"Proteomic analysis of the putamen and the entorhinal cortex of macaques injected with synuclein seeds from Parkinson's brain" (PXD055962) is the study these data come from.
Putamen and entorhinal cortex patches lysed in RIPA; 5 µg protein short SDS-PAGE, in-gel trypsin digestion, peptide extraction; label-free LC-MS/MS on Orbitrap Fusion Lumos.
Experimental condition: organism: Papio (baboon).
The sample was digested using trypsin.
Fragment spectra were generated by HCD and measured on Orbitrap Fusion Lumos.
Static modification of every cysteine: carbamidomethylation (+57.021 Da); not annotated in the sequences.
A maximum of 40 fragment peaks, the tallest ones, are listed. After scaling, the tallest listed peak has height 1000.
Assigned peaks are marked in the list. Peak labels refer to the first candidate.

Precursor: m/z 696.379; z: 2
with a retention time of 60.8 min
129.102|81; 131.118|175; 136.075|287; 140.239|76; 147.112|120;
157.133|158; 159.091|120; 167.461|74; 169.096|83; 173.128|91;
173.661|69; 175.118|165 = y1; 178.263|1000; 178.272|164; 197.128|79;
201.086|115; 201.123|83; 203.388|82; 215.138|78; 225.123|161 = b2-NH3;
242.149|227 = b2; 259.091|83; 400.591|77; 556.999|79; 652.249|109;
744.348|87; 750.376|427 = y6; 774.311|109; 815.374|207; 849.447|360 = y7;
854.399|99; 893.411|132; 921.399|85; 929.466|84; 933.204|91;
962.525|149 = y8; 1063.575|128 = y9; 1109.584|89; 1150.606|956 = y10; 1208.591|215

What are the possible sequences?
LQSTLVFEEIGR (prob. 99%)

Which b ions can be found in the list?
b2.

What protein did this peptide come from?
Peroxisomal multifunctional enzyme type 2 (HSD17B4, A0A2I3M2F6, Papio anubis), residues 645 to 656.

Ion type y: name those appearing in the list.
y1, y6, y7, y8, y9 and y10.